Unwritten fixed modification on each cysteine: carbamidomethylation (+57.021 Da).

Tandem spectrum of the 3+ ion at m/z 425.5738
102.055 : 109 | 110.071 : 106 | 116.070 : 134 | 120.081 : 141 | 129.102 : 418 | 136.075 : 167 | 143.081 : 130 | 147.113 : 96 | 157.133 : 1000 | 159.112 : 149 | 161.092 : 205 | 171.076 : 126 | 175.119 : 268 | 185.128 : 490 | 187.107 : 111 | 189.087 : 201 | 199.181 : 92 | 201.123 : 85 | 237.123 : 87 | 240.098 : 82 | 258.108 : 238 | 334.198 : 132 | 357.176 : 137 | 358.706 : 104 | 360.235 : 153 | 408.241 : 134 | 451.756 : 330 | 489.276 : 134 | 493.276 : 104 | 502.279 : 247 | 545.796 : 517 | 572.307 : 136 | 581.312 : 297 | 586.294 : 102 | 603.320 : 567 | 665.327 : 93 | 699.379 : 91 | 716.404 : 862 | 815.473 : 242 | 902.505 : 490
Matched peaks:
175.12: y1+
360.24: y3+
489.28: y4+
603.32: y5+
716.40: y6+
358.71: y6++
815.47: y7+
408.24: y7++
902.51: y8+
451.76: y8++
502.28: y9++
545.80: y10++
581.31: y11++
185.13: b2+
586.29: y5-NH3+
699.38: y6-NH3+
493.28: y9-H2O++
572.31: y11-H2O++
157.13: a2+
159.11: internal SV-CO
161.09: internal ST-CO
171.08: internal ST-H2O
187.11: internal SV
189.09: internal ST
357.18: internal LNE
102.06: imm. E
Sequences that fit:
1. LASTSVLNEGKR (0.99)
Theoretical neutral mass: 1273.6990 Da
Error: +0.4 ppm
Explained intensity: 79%
Measured neutral mass: 1273.700 Da

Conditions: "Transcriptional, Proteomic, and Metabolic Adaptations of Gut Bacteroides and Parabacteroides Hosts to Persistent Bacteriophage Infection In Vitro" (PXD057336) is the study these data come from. enzyme=trypsin. The spectra come from Orbitrap Exploris 480, and fragmentation was by HCD.